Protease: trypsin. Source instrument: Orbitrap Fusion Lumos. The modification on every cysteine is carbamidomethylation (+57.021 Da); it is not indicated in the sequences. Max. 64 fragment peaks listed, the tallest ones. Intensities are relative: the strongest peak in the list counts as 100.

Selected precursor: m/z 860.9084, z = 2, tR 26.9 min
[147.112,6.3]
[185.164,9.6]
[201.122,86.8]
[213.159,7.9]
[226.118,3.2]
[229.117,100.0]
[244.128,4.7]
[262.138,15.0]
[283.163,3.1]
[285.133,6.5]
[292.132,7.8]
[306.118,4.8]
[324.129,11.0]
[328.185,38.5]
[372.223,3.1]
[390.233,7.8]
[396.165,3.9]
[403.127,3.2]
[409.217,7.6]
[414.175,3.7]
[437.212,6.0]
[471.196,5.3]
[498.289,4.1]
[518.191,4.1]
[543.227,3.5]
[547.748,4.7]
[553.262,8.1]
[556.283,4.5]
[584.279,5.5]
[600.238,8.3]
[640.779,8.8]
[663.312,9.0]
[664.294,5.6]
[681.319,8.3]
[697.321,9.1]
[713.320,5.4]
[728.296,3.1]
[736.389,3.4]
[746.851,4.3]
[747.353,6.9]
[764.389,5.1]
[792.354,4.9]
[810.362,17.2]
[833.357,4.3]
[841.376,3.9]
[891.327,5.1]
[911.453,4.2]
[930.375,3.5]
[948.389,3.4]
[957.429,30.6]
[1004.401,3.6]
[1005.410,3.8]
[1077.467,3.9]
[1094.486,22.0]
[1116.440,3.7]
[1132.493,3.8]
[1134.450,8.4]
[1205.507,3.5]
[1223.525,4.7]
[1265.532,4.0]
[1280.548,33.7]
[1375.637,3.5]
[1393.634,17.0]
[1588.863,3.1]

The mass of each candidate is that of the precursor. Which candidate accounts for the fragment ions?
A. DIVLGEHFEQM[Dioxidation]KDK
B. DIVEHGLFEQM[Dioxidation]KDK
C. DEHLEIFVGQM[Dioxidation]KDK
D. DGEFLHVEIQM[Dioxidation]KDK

A
Match counts for b and y ions: 20 for A, 14 for B, 5 for C and 5 for D.

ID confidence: probable
Fragment matches: b(2) = 229.117, a(2) = 201.122, b(3) = 328.185, y(10) = 1280.548, y(7) = 957.429, y(8) = 1094.486, y(6) = 810.362, y(11) = 1393.634, y(2) = 262.138, int(GEH) = 324.129, int(IV-CO) = 185.164, y(11)^2+ = 697.321, y(5)-H2O = 663.312, y(10)^2+ = 640.779, y(5) = 681.319, y(4) = 553.262, int(IV) = 213.159, y(3) = 390.233, int(M[Dioxidation]K) = 292.132, y(12)^2+ iso1 = 747.353, int(HF) = 285.133, y(1) = 147.112, int(LGEH) = 437.212, y(5)-NH3 = 664.294, int(GEHF) = 471.196, b(7) = 764.389, y(6)-H2O = 792.354, int(GEH-H2O) = 306.118, y(9) = 1223.525, y(8)^2+ = 547.748, y(2)-H2O = 244.128, y(12)^2+ = 746.851, b(8) = 911.453, b(5) = 498.289, y(8)-NH3 = 1077.467, int(EHF-H2O) = 396.165, int(EHF) = 414.175, y(3)-H2O = 372.223